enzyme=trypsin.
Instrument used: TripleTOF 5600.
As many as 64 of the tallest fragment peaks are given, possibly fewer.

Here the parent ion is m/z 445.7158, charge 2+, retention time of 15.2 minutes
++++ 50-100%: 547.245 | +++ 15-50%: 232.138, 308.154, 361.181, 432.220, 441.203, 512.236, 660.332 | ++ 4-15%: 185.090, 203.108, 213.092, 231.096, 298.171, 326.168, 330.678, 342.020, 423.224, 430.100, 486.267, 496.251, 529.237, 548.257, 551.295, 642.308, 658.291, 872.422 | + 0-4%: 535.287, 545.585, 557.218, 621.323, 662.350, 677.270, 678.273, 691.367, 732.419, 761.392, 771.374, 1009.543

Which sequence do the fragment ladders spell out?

Given a precursor m/z of 445.7158 and a charge of 2+, the neutral mass equals 889.417 Da.

y series read C-terminus first; origin at water plus a proton (19.018):
y2 232.138: +213.120 = a gap, perhaps G + R, or N + V
y3 361.181: +129.043 = E
y4 432.220: +71.039 = A
y5 547.245: +115.025 = D
y6 660.332: +113.087 = L/I
y7 761.392: +101.060 = T
Last y -> MH+ (whole peptide): 129.03 = E

Together the steps give ETLDAE{213.120}, with each open stretch written as its mass. Mass does not tell L from I, so L stands for either.

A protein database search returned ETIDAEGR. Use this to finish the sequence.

- GR: calculated 213.123, observed 213.120
Whole peptide: calculated 889.414 Da, measured 889.417.

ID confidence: confident
Fragment ions: 231.096 is b2 | 232.138 is y2 | 326.168 is b3-18 | 361.181 is y3 | 432.220 is y4 | 441.203 is b4-18 | 512.236 is b5-18 | 529.237 is y5-18 | 547.245 is y5 | 642.308 is y6-18 | 660.332 is y6 | 761.392 is y7